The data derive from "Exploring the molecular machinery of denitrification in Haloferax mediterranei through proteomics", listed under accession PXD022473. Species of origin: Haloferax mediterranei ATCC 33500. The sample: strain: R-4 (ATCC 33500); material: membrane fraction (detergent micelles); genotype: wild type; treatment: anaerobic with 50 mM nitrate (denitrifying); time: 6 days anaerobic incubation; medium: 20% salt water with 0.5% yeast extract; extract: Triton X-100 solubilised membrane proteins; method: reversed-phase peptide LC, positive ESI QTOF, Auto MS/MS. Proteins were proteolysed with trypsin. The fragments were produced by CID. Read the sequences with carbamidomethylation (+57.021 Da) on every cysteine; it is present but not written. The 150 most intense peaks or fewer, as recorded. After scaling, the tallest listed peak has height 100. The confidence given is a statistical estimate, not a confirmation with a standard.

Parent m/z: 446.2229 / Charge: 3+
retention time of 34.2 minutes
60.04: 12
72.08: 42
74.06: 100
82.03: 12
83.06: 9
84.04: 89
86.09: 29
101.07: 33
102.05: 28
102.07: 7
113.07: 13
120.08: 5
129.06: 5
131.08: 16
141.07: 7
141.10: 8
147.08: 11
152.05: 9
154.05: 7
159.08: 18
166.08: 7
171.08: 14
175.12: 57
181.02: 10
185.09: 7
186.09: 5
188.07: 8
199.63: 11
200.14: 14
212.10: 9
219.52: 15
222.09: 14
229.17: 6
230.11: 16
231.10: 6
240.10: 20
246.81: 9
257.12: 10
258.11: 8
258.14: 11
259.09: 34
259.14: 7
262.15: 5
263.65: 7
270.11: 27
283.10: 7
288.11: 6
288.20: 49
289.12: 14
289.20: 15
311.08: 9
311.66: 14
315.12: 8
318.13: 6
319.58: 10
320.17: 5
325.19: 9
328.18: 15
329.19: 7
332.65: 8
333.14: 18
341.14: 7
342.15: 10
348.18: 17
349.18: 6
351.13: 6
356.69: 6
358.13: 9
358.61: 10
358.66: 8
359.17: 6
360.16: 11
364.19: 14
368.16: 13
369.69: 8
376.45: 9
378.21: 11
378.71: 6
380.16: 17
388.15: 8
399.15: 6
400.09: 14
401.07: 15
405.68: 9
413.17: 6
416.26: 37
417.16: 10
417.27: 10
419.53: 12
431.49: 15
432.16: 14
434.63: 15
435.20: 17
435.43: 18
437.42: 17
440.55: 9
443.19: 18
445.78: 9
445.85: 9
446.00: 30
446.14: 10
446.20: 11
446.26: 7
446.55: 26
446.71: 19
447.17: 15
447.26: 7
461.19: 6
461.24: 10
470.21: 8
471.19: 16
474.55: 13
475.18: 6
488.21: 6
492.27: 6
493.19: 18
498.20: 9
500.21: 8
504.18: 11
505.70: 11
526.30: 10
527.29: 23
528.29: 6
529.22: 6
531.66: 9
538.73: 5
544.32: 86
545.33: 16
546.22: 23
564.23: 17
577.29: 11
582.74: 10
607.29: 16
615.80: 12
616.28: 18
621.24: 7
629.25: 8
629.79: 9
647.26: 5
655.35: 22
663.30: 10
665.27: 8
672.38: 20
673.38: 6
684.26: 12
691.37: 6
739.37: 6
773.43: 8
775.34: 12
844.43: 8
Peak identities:
mz,ion
175.12,y1 +R
288.20,y2 +L
416.26,y3 +Q
544.32,y4 +Q
672.38,y5 +Q
773.43,y6 +T
159.08,b2 +AS
417.16,b4 +EE
564.23,b5 +F
665.27,b6 +T
527.29,y4-NH3
655.35,y5-NH3
328.18,y5-NH3++
378.21,y6-H2O++
141.07,b2-H2O
270.11,b3-H2O
399.15,b4-H2O
546.22,b5-H2O
647.26,b6-H2O
775.34,b7-H2O
440.55,precursor-NH3+++
493.19,SEEF internal
60.04,imm(S)
74.06,imm(T)
84.04,imm(E-H2O)
86.09,imm(L/I)
101.07,imm(Q)
102.05,imm(E)
102.07,imm(Q) isotope
289.20,y2 isotope
417.27,y3 isotope
528.29,y4-NH3 isotope
673.38,y5 isotope
Best match: ASEEFTQQQLR
Confidence: secure, 99%
Close rivals: none close
Modifications: none
Monoisotopic mass: 1335.6419 Da
Cleavages seen: 8 of 10
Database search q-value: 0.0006
Organism: Haloferax mediterranei
Neutral mass: 1335.647 Da